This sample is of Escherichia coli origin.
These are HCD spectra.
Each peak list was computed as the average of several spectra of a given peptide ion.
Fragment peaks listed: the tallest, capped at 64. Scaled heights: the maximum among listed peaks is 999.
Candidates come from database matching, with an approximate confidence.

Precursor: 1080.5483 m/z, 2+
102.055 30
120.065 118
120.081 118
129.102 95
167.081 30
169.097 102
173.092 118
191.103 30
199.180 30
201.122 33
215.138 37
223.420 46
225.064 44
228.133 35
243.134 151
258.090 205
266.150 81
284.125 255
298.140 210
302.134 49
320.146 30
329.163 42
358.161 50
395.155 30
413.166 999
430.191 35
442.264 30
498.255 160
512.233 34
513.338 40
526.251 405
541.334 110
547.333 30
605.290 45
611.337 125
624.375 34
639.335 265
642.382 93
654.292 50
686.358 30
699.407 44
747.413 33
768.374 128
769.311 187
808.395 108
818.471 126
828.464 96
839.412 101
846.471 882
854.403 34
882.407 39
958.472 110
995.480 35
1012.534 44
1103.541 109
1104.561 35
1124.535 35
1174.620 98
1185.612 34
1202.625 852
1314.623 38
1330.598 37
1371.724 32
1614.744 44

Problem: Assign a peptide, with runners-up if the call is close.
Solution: KLAEVTGFPC(+57.02)VPAEDLIEAT, probability 99%

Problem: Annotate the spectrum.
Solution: y1+ +T (120.065), y2+ +A (191.103), y3+ +E (320.146), y9+ (958.472), y12+ +PC(+57.02)V (1314.623), b4+ (442.264), b5+ +V (541.334), b6+ +T (642.382), b7+ +G (699.407), b8+ +F (846.471), b11+ +PC(+57.02)V (1202.625), y1-H2O+ (102.055), y2-H2O+ (173.092), y3-H2O+ (302.134), b6-H2O+ (624.375), b8-H2O+ (828.464), a5+ (513.338), a8+ (818.471), a11+ (1174.620), int(PAE) (298.140), int(EDL) (358.161), int(PAED) (413.166), int(PAEDL) (526.251), int(PAEDLI) (639.335), int(PC(+57.02)VPAE) (654.292), imm(F) (120.081)

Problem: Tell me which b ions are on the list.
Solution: b4, b5, b6, b7, b8 and b11.